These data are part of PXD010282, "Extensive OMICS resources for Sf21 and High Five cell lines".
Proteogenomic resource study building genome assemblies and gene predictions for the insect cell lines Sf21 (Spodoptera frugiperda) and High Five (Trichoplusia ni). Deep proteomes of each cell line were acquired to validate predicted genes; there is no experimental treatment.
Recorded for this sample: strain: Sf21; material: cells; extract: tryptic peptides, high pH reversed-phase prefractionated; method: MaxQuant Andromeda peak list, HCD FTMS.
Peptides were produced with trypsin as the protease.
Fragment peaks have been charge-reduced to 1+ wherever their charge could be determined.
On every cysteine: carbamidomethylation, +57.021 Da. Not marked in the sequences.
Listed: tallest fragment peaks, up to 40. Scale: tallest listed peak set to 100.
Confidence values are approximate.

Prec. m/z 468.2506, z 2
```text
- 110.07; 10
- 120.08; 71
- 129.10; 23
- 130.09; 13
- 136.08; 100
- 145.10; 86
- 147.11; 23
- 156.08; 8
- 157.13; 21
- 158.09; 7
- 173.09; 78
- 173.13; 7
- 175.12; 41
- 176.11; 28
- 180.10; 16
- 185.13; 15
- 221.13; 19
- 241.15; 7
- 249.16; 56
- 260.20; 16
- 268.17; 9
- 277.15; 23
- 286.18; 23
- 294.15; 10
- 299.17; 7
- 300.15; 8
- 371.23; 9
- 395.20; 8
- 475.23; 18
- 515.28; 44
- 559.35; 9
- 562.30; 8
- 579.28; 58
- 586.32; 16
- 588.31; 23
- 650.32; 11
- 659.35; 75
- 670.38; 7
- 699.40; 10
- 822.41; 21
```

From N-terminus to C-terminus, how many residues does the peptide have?
Residues: 8.

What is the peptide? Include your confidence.
LYALNADR (prob. 99%)

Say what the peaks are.
  136.08 immonium Y
  158.09 y1-NH3
  175.12 y1
  249.16 a2
  277.15 b2
  299.17 internal ALN
  475.23 y4
  588.31 y5
  659.35 y6
  822.41 y7

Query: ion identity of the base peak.
That's immonium Y at m/z 136.08, in other words the immonium ion of tyrosine.